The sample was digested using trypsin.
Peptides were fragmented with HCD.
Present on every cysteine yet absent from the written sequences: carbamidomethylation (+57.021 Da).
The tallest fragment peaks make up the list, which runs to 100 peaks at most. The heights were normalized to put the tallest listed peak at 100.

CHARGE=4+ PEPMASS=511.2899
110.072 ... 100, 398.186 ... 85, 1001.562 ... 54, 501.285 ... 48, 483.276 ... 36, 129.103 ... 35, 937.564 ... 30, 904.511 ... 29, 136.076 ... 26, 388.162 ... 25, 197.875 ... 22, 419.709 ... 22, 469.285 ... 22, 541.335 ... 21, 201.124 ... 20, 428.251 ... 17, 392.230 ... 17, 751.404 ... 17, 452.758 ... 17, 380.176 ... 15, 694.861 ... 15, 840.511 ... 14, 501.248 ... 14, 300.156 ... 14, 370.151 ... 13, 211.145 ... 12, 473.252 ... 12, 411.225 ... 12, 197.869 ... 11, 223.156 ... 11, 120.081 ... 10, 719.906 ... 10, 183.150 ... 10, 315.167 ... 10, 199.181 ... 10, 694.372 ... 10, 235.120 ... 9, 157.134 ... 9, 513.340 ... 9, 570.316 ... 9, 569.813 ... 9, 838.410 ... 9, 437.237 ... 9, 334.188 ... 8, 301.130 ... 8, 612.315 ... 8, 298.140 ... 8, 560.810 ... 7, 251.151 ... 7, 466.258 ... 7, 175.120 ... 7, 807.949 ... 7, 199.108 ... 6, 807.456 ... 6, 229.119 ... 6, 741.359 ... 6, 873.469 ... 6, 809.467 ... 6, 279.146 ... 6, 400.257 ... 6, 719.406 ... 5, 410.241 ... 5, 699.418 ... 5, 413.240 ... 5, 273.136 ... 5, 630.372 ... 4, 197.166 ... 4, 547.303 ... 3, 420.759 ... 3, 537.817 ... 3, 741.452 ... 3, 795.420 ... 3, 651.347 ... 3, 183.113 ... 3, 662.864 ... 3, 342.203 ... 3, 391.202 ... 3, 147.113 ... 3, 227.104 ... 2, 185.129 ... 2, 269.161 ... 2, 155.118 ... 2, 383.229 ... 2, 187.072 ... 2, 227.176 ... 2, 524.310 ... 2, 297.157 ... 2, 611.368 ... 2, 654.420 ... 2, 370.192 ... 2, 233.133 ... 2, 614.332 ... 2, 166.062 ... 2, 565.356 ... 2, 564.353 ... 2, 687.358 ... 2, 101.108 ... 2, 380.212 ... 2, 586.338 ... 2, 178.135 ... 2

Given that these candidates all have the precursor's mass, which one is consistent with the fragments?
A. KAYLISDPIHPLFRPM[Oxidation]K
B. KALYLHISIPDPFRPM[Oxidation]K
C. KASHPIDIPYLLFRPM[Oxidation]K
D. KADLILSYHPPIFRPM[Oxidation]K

KADLILSYHPPIFRPM[Oxidation]K, choice D. Matched b and y ions per candidate: 11 for A, 4 for B, 5 for C and 20 for D.

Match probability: 0.99
Peaks accounted for: 110.072 [Imm-H], 398.186 [int. YHP], 1001.562 [y8], 501.285 [y8++], 129.103 [y1-H2O], 937.564 [y8-CH4SO], 904.511 [b8], 136.076 [Imm-Y], 388.162 [int. SYH], 469.285 [y8-CH4SO++], 541.335 [b5], 201.124 [int. LS], 428.251 [b4], 751.404 [y12++], 452.758 [b8++], 694.861 [y11++], 840.511 [y7-CH4SO], 501.248 [int. LSYH], 300.156 [int. ADL], 370.151 [int. SYH-H2O], 211.145 [int. PI], 411.225 [b4-NH3], 120.081 [Imm-F], 183.150 [int. PI-CO], 315.167 [b3], 199.181 [int. LI-CO], 694.372 [y5], 235.120 [int. HP], 513.340 [a5], 570.316 [b10++ M+1], 569.813 [b10++], 301.130 [int. YH], 298.140 [b3-NH3], 560.810 [b10-H2O++], 807.949 [y13++], 807.456 [y6], 229.119 [int. DL], 400.257 [a4], 719.406 [y12-CH4SO++], 410.241 [b4-H2O], 413.240 [int. ADLI], 273.136 [int. YH-CO], 630.372 [y5-CH4SO], 547.303 [y4], 741.452 [b7], 651.347 [y10++], 183.113 [b2-NH3], 662.864 [y11-CH4SO++], 342.203 [int. DLI], 391.202 [y3], 147.113 [y1], 187.072 [int. AD], 227.176 [int. LI], 524.310 [b5-NH3], 297.157 [b3-H2O], 611.368 [int. PPIFR], 654.420 [b6], 101.108 [a1], 380.212 [b10+++]